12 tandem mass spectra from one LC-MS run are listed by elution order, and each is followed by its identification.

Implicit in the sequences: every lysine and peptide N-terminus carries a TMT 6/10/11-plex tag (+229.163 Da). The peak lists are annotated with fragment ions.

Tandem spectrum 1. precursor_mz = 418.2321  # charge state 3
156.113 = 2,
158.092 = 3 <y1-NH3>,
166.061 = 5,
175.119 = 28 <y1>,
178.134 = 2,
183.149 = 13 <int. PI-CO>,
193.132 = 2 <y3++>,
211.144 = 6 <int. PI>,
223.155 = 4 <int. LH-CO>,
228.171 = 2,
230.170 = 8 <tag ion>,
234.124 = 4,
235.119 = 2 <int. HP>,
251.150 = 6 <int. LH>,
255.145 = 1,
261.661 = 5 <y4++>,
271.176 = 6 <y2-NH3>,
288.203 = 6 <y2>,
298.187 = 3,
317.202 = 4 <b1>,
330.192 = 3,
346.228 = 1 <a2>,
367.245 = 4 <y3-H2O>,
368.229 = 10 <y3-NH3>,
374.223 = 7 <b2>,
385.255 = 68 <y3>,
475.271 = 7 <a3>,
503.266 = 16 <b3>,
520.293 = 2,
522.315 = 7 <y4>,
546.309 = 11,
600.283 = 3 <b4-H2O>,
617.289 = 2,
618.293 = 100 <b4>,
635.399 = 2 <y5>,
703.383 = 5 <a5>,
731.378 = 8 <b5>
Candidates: {"SGEDLHPIR": 0.99}
Error: -2.4 ppm; Cleavages seen: 8 of 8; Source protein: FAD-dependent oxidoreductase domain-containing protein 1 homolog (l(2)37Bb, Q9VJ10); Observed mass: 1251.674 Da; Order taken from the database: none

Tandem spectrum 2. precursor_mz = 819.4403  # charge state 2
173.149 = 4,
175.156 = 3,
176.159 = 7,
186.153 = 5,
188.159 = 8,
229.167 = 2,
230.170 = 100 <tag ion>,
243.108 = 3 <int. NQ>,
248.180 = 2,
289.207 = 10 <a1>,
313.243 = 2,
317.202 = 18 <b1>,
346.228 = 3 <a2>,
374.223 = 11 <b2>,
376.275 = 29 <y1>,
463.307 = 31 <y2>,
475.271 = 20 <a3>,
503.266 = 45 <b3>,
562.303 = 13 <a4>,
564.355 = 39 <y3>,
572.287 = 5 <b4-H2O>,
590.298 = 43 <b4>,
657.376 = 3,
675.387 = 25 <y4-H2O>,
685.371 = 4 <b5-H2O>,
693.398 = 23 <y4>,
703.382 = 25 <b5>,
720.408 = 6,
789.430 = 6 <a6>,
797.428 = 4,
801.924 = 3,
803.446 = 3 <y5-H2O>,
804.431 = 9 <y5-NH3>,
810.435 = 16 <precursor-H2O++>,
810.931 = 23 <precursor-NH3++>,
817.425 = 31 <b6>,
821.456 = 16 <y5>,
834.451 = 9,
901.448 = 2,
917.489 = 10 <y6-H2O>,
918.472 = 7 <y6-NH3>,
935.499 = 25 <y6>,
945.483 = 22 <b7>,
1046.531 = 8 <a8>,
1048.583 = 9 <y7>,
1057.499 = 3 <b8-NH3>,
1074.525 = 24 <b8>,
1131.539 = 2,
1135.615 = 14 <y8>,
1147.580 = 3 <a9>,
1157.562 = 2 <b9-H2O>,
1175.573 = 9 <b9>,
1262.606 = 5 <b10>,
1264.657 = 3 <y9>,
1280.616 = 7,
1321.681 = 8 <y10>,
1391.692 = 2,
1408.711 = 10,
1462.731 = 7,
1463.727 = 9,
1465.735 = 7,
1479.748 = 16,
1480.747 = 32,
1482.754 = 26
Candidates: {"SGESLNQETSK": 0.99}
Error: -0.8 ppm; Cleavages seen: 10 of 10; Observed mass: 1636.866 Da; Order taken from the database: none

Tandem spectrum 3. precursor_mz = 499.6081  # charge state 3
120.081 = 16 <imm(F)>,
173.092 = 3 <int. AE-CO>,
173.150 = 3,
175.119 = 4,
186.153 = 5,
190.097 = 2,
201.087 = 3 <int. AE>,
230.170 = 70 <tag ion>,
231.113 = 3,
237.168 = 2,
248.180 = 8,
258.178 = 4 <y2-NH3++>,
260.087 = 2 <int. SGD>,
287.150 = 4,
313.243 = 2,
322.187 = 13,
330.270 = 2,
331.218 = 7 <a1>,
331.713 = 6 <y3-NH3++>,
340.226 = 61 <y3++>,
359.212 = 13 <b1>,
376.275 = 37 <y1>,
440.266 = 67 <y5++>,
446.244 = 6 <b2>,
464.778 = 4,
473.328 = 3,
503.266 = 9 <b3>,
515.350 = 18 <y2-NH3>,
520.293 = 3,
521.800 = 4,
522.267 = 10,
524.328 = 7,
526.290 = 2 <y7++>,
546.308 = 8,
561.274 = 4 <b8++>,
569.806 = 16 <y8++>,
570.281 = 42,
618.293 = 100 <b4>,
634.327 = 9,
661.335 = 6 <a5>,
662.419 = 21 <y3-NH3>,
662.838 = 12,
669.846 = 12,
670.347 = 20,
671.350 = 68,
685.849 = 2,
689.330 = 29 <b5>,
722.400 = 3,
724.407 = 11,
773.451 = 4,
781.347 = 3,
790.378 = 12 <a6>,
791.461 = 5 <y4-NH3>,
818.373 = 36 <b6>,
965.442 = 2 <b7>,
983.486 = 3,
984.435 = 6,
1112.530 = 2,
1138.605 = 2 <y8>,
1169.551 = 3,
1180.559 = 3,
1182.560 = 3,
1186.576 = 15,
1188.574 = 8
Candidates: {"ESGDAEFRK": 0.99}
Error: -0.8 ppm; Cleavages seen: 8 of 8; Source protein: Protein Obscurin (Obsc, A8DYP0); Observed mass: 1495.802 Da; Order taken from the database: none

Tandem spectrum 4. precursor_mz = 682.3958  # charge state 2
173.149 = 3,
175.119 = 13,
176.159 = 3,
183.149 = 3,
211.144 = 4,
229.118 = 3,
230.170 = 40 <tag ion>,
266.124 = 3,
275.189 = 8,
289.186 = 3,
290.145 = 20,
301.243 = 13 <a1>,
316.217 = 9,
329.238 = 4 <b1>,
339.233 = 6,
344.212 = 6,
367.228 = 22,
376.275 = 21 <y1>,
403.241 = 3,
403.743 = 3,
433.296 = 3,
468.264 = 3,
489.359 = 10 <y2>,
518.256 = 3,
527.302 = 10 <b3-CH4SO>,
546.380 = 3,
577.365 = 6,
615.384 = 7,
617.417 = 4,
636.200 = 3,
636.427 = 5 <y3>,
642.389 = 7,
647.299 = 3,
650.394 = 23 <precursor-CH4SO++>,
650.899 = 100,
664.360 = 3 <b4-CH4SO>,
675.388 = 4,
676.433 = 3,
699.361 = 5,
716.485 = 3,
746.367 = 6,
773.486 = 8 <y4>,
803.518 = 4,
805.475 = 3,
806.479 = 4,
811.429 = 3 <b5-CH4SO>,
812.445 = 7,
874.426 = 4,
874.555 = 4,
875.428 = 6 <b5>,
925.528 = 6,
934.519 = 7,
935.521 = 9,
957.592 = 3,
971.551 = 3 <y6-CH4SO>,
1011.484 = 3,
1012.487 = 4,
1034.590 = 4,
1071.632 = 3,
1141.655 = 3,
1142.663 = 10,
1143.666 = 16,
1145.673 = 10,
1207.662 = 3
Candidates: {"VM(+15.99)DHFIK": 0.90}
Error: +2.6 ppm; Cleavages seen: 5 of 6; Source protein: Endoplasmic reticulum chaperone BiP (Hsc70-3, P29844); Observed mass: 1362.777 Da; Order taken from the database: M2-D3
Looks chimeric with: HPLVEEVHQVEIDDR [z=3] - y1 175.119, y2 290.145, y4 518.256, b3 577.365, y5 647.299, b4 676.433, y6 746.367, b5 805.475, y7 874.426, b6 934.519, y8 1011.484

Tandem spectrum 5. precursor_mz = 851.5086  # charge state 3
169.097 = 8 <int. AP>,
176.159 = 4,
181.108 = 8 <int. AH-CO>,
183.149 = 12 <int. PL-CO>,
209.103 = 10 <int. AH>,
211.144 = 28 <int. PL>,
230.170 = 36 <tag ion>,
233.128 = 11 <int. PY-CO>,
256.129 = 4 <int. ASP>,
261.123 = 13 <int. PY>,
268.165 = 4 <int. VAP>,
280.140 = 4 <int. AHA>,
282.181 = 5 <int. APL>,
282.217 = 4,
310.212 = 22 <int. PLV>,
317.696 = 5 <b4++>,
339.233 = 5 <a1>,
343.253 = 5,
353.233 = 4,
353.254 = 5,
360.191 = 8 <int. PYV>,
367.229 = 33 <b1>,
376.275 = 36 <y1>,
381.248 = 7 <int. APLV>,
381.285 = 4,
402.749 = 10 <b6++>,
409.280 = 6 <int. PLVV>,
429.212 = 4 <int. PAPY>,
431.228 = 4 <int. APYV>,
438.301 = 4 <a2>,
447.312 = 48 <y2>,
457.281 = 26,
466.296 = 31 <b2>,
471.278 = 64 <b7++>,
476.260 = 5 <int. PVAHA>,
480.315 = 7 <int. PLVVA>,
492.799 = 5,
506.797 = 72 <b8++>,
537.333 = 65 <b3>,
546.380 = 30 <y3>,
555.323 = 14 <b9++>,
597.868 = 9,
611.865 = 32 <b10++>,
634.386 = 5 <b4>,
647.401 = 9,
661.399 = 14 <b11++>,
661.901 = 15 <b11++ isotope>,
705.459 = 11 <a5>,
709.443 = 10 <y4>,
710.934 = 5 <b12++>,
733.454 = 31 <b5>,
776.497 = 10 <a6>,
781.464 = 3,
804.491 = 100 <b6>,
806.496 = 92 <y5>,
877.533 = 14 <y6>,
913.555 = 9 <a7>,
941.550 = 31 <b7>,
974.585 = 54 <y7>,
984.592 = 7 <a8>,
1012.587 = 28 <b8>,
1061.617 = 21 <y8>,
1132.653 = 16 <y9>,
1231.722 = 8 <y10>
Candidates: {"HVAPVAHAPLVVASPAPYVAK": 0.99}
Error: -0.2 ppm; Cleavages seen: 20 of 20; Source protein: Cuticular protein 62Bb, isoform A (Cpr62Bb, Q9W078); Observed mass: 2551.504 Da; Order taken from the database: none

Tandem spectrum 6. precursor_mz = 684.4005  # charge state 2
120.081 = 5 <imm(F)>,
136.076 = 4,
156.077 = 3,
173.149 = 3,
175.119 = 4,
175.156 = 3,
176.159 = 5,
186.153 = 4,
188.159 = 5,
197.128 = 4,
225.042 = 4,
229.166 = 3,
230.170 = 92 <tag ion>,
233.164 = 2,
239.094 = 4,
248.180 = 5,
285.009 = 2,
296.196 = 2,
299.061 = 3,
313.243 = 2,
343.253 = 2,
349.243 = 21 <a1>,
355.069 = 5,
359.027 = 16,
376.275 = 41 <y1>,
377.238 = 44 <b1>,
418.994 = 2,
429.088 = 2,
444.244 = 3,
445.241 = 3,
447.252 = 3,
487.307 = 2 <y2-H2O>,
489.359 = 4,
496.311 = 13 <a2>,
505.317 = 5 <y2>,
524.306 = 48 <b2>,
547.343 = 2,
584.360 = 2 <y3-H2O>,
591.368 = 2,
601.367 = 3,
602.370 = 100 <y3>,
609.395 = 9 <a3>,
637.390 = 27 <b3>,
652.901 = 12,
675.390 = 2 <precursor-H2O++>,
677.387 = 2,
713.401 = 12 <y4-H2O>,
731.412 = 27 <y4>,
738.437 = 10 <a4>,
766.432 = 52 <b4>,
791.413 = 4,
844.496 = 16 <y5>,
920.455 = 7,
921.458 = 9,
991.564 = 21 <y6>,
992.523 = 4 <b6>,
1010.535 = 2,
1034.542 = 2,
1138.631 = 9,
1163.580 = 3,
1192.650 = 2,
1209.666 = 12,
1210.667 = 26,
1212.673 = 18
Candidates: {"FFIEPEK": 0.99}
Error: -2.8 ppm; Cleavages seen: 6 of 6; Source protein: Tyrosine-protein kinase Shark (Shark, Q24145); Observed mass: 1366.786 Da; Order taken from the database: none

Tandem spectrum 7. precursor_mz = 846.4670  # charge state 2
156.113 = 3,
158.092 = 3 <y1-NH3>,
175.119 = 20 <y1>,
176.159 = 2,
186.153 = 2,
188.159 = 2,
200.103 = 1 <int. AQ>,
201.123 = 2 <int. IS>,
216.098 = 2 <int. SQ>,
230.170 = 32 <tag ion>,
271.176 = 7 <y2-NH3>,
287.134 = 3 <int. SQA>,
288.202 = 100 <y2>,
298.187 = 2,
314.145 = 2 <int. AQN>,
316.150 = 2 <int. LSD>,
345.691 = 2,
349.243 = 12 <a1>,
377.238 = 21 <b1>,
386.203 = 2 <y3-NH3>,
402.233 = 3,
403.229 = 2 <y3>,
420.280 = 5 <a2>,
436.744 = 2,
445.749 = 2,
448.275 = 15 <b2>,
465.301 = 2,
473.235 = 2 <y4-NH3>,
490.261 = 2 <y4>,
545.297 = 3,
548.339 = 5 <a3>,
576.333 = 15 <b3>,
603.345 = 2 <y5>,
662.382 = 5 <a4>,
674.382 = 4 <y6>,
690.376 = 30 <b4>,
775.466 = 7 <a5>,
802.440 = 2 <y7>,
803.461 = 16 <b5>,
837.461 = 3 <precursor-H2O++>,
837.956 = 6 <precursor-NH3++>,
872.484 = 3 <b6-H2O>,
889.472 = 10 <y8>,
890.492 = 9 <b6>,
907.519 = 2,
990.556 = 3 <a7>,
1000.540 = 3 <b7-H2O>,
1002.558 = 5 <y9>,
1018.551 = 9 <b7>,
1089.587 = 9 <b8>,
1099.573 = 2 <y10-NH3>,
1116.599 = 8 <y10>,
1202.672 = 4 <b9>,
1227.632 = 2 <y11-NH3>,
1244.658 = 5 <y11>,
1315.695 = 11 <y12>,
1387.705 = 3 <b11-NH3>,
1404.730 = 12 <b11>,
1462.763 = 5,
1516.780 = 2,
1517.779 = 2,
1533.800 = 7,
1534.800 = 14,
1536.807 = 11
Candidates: {"FAQNISQALSDIR": 0.99}
Error: -0.6 ppm; Cleavages seen: 12 of 12; Source protein: carnitine O-palmitoyltransferase (whd, Q9V3K9); Observed mass: 1690.919 Da; Order taken from the database: none

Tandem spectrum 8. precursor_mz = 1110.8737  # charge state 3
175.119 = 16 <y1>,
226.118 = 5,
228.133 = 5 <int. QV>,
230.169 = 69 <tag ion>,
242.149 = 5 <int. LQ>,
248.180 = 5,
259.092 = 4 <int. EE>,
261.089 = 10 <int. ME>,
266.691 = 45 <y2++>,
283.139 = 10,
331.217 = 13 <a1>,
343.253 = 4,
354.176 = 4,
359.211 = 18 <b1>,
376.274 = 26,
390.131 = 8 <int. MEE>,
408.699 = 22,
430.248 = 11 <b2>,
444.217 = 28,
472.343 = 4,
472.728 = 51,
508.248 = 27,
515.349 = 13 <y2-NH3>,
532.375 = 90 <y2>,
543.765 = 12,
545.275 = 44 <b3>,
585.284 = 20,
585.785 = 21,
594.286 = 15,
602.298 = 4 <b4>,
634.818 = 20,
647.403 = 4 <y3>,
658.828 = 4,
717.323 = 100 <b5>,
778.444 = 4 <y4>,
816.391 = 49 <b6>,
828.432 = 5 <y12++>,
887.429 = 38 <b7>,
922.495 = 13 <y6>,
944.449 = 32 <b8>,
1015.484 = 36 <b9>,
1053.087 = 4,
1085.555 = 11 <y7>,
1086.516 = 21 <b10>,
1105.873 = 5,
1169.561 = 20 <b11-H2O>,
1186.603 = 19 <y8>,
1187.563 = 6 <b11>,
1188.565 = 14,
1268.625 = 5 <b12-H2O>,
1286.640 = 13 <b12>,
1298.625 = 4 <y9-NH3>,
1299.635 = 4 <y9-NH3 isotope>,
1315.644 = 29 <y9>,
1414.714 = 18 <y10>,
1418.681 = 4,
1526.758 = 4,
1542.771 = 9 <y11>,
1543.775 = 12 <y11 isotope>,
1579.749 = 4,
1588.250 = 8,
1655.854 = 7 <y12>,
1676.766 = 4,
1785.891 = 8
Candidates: {"EADGDVAGAATVMEELQVETYGSMDKR": 0.99}
Error: -5.1 ppm; Cleavages seen: 23 of 26; Source protein: GH11341p (Rpn5, Q9V3Z4); Observed mass: 3329.599 Da; Order taken from the database: M13-E15, G22-S23

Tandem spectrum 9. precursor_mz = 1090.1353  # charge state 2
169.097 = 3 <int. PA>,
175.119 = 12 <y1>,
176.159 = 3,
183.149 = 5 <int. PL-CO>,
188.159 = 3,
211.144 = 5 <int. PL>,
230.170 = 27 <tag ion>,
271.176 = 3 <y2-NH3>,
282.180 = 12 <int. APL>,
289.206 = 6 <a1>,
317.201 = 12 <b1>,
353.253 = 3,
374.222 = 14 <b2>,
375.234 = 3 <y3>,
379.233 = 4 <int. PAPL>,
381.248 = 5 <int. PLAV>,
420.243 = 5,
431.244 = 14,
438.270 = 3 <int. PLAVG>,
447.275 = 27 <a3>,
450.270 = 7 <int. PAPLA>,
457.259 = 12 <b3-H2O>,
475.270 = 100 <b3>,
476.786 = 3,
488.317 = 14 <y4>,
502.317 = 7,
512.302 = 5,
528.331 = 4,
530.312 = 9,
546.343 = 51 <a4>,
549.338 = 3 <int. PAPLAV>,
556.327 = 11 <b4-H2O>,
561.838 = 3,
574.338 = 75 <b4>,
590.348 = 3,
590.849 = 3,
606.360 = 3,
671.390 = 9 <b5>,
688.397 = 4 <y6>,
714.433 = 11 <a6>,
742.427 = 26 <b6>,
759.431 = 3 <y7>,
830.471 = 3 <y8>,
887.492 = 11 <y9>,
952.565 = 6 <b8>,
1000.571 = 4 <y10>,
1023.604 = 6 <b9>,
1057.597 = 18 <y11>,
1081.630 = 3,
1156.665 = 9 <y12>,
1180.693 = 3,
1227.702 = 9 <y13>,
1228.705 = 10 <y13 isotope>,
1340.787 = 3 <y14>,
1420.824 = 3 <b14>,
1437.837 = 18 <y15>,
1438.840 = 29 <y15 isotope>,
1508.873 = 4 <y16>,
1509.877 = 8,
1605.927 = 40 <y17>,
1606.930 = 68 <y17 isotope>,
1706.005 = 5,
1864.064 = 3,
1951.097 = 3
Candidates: {"SGTVPAPLAVGLGAAAELSLR": 0.99}
Error: -0.7 ppm; Cleavages seen: 18 of 20; Source protein: Cysteine desulfurase, mitochondrial (Nfs1, Q9VKD3); Observed mass: 2178.256 Da; Order taken from the database: A16-E17, S19-L20

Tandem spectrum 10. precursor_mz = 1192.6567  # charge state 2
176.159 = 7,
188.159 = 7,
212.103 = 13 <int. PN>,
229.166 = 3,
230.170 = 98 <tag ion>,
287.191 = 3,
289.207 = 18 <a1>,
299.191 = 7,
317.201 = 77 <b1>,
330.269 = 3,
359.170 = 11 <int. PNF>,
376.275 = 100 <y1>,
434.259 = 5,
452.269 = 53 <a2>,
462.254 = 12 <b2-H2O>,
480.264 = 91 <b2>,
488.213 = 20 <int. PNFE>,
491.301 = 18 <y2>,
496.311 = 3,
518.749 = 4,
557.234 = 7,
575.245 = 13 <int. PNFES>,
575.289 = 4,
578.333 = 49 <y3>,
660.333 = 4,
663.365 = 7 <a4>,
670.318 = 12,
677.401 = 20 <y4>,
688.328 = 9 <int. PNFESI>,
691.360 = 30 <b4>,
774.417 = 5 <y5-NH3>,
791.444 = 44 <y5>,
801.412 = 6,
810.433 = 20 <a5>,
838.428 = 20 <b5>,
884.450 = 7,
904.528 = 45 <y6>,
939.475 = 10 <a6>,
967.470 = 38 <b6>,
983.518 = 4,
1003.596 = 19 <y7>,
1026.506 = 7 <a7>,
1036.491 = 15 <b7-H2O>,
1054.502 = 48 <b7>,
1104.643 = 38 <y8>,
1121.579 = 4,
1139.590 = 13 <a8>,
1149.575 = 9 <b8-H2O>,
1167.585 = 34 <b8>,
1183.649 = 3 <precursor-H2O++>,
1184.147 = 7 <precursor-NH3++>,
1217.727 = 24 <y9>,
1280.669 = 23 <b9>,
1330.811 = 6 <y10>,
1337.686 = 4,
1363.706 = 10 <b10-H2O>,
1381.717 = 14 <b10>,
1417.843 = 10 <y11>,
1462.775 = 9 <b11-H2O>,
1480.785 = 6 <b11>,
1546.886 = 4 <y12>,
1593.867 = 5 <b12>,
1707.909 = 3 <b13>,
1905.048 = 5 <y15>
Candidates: {"SYPNFESIITVINVSDK": 0.99}
Error: -2.2 ppm; Cleavages seen: 15 of 16; Observed mass: 2383.299 Da; Order taken from the database: P3-N4

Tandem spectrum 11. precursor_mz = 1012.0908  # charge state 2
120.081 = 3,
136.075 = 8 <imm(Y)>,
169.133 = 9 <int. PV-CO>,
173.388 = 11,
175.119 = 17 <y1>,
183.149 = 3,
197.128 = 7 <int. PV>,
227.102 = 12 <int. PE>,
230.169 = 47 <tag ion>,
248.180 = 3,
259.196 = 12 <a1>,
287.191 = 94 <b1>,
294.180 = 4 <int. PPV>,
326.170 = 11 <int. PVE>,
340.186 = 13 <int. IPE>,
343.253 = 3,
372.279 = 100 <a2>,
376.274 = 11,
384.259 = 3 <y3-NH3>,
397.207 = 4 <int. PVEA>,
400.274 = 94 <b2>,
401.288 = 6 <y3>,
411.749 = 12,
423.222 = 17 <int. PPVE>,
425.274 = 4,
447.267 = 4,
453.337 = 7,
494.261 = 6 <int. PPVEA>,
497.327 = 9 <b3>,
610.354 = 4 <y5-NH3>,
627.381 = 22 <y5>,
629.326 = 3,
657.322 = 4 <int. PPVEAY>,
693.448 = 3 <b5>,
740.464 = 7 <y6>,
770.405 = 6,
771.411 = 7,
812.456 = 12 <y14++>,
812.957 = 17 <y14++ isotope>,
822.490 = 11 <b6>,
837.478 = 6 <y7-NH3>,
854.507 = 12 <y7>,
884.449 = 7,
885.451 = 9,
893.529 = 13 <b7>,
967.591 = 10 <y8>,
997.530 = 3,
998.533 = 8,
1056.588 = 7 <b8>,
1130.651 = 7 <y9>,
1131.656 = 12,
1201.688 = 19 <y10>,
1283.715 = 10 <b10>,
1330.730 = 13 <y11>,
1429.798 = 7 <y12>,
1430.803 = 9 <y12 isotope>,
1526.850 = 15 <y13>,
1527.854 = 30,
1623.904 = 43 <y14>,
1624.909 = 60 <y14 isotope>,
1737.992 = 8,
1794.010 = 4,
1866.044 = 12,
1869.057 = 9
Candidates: {"GLPPVEAYLNIPELIR": 0.99}
Error: -2.3 ppm; Cleavages seen: 13 of 15; Source protein: Pyruvate carboxylase (Pcb, Q0E9E2); Observed mass: 2022.167 Da; Order taken from the database: P12-E13

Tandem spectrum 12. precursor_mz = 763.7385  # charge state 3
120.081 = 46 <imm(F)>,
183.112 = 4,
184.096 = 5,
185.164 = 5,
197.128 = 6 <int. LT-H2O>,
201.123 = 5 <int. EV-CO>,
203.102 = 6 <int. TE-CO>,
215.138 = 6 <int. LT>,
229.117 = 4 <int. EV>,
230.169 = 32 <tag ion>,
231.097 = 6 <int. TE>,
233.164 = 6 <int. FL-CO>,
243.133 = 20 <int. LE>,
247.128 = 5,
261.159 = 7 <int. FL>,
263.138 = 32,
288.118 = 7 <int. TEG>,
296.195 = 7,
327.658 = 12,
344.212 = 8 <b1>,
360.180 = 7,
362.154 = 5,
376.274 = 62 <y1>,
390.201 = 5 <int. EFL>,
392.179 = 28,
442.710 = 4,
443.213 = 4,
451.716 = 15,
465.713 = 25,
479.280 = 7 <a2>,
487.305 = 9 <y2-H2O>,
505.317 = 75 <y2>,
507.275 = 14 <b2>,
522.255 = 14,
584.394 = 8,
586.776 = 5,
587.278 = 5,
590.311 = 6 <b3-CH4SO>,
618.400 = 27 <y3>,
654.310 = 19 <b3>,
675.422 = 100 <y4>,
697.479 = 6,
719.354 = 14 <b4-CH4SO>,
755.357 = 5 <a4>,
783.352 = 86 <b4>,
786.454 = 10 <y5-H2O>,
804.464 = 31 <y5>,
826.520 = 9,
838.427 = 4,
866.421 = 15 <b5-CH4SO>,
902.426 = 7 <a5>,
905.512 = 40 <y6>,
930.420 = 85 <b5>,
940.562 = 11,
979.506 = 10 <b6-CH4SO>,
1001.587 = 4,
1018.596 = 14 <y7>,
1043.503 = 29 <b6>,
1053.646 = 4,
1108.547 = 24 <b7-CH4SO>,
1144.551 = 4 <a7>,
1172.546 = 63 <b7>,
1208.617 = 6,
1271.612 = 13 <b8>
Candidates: {"NYM(+15.99)EFLEVLTEGLEK": 0.99}
Error: -3.5 ppm; Cleavages seen: 14 of 14; Source protein: Kazachoc, isoform G (kcc, A0A0B4LGD3); Observed mass: 2288.194 Da; Order taken from the database: none

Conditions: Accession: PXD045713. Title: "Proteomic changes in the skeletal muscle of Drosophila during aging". Species: Drosophila melanogaster. Recorded for this sample: run type: fraction series; strain: w1118; material: thorax (skeletal muscle), male; mixed conditions: age 1 week and 8 weeks; fraction: 3. Digested with trypsin. The peptide ions were fragmented by HCD; the mass spectrometer was Orbitrap Fusion.